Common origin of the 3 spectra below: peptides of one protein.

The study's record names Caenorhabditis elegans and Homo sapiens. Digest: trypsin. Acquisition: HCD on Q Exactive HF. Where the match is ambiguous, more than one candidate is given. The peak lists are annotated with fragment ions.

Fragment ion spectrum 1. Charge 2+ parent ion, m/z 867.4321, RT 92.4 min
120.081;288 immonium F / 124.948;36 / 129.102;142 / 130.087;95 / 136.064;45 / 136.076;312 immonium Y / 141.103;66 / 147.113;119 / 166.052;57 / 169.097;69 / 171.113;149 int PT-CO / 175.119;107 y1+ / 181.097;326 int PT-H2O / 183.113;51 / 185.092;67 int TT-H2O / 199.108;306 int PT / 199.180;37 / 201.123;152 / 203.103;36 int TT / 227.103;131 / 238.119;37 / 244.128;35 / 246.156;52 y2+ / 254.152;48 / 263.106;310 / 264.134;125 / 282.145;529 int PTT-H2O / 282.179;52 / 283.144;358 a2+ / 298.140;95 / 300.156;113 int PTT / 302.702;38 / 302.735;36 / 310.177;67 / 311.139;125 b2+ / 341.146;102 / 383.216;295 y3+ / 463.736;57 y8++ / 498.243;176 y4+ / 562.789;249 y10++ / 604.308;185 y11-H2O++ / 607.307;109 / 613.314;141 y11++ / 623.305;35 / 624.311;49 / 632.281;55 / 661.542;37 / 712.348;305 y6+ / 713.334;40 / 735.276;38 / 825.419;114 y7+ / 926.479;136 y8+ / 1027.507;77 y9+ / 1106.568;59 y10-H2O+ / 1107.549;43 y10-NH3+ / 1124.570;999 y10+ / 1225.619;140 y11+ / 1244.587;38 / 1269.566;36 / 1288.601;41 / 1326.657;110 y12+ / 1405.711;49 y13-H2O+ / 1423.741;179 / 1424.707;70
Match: FYPTTPTTIVDDHAR
Estimated confidence: 99%

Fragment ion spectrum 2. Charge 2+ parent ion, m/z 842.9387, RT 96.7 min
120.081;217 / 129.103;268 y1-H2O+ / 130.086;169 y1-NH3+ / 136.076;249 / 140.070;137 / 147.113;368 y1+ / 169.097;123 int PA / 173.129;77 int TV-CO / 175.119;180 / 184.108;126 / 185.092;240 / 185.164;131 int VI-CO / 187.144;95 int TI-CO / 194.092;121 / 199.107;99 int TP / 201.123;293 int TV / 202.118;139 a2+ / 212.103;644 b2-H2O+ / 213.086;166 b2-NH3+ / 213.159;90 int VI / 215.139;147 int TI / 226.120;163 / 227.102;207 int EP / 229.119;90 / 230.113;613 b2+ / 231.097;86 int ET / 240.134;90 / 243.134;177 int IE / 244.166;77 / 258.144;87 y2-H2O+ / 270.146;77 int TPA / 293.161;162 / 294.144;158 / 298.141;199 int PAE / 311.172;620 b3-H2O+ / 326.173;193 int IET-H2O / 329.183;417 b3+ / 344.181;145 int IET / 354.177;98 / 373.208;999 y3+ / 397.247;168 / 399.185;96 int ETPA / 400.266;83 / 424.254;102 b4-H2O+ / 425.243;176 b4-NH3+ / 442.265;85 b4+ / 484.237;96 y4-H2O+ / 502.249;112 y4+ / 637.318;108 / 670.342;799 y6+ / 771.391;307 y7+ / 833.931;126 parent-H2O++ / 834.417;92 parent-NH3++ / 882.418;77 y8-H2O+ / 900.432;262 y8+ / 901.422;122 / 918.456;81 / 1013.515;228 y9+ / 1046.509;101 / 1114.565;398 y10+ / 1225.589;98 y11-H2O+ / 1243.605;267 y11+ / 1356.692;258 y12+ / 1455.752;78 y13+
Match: QTVIETIETPAEPEK
Estimated confidence: 99%

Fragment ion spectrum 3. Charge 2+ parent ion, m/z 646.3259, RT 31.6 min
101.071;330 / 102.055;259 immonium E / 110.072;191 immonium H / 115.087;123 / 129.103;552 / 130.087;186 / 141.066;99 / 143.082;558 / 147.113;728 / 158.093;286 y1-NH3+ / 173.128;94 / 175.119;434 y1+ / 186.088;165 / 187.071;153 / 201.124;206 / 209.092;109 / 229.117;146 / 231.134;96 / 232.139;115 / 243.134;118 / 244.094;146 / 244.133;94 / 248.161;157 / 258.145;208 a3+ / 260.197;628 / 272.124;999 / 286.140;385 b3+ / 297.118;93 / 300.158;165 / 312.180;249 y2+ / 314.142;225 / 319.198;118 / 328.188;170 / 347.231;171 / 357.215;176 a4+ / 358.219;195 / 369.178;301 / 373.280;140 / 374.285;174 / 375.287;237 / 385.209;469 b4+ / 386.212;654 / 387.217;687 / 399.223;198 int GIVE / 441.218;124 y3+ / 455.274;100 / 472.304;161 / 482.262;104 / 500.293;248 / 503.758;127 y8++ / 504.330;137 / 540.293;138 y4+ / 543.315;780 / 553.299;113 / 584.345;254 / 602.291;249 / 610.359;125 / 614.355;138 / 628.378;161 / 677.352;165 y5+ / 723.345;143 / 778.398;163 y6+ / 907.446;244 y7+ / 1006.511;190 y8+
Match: DGIVETHVEHR
Estimated confidence: 99%

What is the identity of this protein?
Moesin/ezrin/radixin homolog 1 (frm-1, G5EEG8, Caenorhabditis elegans).